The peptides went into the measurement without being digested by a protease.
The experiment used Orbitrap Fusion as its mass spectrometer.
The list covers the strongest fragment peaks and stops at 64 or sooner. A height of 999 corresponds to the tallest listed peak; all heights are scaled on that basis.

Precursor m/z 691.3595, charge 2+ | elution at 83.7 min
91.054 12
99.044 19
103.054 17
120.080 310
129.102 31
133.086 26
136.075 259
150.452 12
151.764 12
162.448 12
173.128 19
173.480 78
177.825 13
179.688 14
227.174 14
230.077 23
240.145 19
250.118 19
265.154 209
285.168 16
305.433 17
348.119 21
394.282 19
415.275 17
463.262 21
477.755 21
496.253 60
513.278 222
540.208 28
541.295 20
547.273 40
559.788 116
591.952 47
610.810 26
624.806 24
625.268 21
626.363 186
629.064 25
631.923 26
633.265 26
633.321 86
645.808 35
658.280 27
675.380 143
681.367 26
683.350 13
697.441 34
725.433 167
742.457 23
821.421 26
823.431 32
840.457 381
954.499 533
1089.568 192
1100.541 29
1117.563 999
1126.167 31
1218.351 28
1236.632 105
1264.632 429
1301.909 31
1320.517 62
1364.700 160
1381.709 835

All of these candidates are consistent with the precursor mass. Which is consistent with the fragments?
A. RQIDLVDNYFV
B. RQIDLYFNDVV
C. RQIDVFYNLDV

The answer is RQIDLVDNYFV, option A.

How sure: 0.99
Peak assignments: 120.080 immonium F, 136.075 immonium Y, 230.077 int. DN, 265.154 y2, 285.168 b2, 477.755 b8^2, 496.253 b4-17, 513.278 b4, 540.208 int. DNYF, 626.363 b5, 725.433 b6, 823.431 b7-17, 840.457 b7, 954.499 b8, 1089.568 a9, 1100.541 b9-17, 1117.563 b9, 1236.632 a10, 1264.632 b10, 1381.709 prec